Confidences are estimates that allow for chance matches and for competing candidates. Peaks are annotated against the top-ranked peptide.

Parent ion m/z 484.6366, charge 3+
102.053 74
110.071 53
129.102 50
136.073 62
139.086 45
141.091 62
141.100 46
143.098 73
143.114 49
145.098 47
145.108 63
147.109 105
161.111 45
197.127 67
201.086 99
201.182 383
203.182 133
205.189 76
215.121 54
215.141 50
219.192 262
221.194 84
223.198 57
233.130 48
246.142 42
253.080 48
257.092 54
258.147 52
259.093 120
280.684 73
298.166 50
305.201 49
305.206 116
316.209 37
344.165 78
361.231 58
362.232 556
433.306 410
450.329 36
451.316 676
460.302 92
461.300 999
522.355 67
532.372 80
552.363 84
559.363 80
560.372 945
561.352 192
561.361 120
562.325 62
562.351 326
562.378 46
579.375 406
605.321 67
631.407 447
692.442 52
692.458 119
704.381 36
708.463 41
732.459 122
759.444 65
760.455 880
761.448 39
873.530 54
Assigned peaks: 461.30 is b2, 560.37 is b3, 760.46 is b5, 451.32 is y1, 362.23 is b1, 631.41 is b4, 433.31 is a2, 579.38 is y2, 562.35 is y2-17, 561.36 is y2-18, 692.46 is y3, 201.09 is int AE, 532.37 is a3, 102.05 is immonium E, 873.53 is b6
Proposed sequence: [iTRAQ8plex]-GVVAEIQK[iTRAQ8plex] 0.99
Chemical formula: C51[13C]14H114N16[15N]2O18; Calculated monoisotopic mass: 1450.8969 Da; Precursor error: -6.1 ppm; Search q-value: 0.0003

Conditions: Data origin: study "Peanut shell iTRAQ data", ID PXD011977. Sample species: Arachis hypogaea. Sample conditions: run type: fraction series; material: shell; extract: high-pH reversed-phase peptide fraction; itraq channels: mixed treatment conditions. The proteins underwent trypsin digestion. The instrument was TripleTOF 5600.